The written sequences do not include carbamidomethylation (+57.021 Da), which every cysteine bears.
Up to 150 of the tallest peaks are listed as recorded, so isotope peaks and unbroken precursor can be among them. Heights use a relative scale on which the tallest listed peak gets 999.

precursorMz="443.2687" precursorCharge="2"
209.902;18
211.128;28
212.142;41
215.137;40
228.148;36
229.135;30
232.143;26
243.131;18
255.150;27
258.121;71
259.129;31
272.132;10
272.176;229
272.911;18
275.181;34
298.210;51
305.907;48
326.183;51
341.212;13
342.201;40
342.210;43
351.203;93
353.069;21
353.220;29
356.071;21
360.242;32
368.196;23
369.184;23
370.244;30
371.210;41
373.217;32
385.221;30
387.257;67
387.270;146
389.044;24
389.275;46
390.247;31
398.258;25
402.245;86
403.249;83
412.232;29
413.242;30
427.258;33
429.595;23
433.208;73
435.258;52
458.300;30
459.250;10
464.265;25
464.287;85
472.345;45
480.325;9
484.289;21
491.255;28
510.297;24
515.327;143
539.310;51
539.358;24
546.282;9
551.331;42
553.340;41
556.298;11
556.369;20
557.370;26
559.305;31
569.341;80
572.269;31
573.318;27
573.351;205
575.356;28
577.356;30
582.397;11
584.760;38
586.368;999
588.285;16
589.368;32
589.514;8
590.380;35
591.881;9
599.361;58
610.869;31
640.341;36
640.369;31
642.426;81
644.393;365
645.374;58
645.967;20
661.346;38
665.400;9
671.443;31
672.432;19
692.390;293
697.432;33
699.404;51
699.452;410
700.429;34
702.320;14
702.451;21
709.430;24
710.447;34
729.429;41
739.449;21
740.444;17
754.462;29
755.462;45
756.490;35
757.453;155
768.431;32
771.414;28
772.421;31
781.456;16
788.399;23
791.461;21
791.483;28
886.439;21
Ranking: {"WIALLNR": "moderate"}
Observed mass: 884.523 Da
Explained peaks: y5 = 586.368; y6 = 699.452; a2 = 272.176; y4 = 515.327; y3 = 402.245; y5-NH3 = 569.341; b3 = 371.210; y3-NH3 = 385.221; b4 = 484.289; y2-NH3 = 272.132

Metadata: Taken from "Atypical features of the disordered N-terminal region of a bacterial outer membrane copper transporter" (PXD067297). Species sampled: Caulobacter vibrioides NA1000. Sample details: strain: NA1000; medium: PYE. The protease used was trypsin. The instrument was timsTOF Pro.